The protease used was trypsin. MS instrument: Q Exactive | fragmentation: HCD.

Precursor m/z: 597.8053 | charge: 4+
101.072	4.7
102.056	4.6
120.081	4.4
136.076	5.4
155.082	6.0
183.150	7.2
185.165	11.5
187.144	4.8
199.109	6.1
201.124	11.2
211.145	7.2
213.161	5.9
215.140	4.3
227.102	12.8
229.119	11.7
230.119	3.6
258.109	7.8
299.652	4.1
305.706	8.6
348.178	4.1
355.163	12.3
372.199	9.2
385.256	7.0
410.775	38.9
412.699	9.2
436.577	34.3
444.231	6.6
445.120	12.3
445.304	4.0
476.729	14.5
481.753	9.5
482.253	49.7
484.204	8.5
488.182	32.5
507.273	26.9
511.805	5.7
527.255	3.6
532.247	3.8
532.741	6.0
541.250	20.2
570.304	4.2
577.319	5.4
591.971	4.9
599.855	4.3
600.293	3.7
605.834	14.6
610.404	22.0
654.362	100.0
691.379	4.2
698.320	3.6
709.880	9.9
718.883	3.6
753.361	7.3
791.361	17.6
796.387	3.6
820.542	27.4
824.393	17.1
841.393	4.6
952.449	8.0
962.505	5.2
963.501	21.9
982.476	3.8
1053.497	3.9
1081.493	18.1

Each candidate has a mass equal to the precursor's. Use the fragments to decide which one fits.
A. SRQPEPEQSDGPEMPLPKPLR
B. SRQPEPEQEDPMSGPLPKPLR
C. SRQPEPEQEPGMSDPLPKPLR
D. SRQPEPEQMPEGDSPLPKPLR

It is C, SRQPEPEQEPGMSDPLPKPLR. Matched b and y fragment ions: 13 for A, 17 for B, 20 for C and 14 for D.

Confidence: confident, 99%
Matched peaks: imm. Q 101.072, imm. E 102.056, internal-PG 155.082, internal-PL-CO 183.150, internal-PE-CO 199.109, internal-PL 211.145, internal-PE 227.102, internal-EQ 258.109, b5++ 299.652, y5++ 305.706, b6++ 348.178, internal-QPE 355.163, b3 372.199, y3 385.256, y7++ 410.775, b7++ 412.699, y12+++ 436.577, b8++ 476.729, internal-EPEQ 484.204, internal-PGMSD 488.182, y9++ 511.805, b9-H2O++ 532.247, b9-NH3++ 532.741, b9++ 541.250, y10++ 577.319, y11++ 605.834, y5 610.404, y12++ 654.362, y13-H2O++ 709.880, y13++ 718.883, y7 820.542, b7 824.393, b8 952.449, a9 1053.497, b9 1081.493